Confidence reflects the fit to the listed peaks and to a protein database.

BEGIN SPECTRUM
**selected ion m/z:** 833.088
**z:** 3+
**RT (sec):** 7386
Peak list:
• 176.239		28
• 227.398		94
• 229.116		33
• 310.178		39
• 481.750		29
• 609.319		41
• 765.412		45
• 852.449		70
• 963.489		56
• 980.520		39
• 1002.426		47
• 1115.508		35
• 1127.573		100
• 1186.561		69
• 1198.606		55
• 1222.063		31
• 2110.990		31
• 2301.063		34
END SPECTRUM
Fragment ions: 310.178 -> y2, 609.319 -> y5, 765.412 -> y7, 852.449 -> y8, 980.520 -> y9, 1127.573 -> y10, 1198.606 -> y11, 1002.426 -> b9, 1115.508 -> b10, 1186.561 -> b11, 963.489 -> y9-NH3, 481.750 -> y9-H2O(2+), 229.116 -> int. DL
Peptide call: DKDELTGQDLALAFQSGVEVAYK [fairly confident]
Modifications: none
Calculated mass: 2496.2384 Da
Bonds covered: 10 of 22
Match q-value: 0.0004
Organism: Streptococcus pneumoniae
Precursor neutral mass: 2496.242 Da
Order not fixed by the main ion series: D1-D9, G17-V18, E19-A21, Y22-K23

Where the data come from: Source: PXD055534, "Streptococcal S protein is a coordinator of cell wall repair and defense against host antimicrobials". The origin of the sample is Streptococcus pneumoniae D39. Digestion protease: trypsin. The experiment used Orbitrap Exploris 480 as its mass spectrometer.